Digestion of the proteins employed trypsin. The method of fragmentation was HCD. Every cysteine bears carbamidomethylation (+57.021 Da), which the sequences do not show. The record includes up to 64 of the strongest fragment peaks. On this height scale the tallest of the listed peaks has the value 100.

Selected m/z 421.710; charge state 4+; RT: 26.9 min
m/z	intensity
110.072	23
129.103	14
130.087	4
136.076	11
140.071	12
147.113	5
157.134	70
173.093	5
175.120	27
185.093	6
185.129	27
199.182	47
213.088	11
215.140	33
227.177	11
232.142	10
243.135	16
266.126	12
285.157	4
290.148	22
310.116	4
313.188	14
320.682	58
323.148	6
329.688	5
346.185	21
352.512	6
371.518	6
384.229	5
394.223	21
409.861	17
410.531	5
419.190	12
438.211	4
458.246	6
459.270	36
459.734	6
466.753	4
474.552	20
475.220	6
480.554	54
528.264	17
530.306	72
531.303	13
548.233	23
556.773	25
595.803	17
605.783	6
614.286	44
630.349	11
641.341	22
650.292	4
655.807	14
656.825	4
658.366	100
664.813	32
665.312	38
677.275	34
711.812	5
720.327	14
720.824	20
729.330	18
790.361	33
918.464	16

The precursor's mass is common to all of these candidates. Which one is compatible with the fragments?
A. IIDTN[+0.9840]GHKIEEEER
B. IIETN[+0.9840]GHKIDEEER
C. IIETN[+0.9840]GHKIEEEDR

IIETN[+0.9840]GHKIEEEDR, candidate C. Ion types: b and y; matched: 3 for A, 14 for B and 17 for C.

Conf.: very likely, 90%
Peak assignments: H immonium at 110.072; y1 at 175.120; a2 at 199.182; b2 at 227.177; y2 at 290.148; int N[+0.9840]GH at 310.116; y8+++ at 352.512; y9+++ at 371.518; y10+++ at 409.861; y3 at 419.190; int N[+0.9840]GHK at 438.211; y7++ at 459.734; y8++ at 528.264; y4 at 548.233; y9++ at 556.773; y10-NH3++ at 605.783; y10++ at 614.286; y11-H2O++ at 655.807; y11++ at 664.813; y11++ 13C at 665.312; y5 at 677.275; y12-H2O++ at 720.327; y12-NH3++ at 720.824; y12++ at 729.330; y6 at 790.361; y7 at 918.464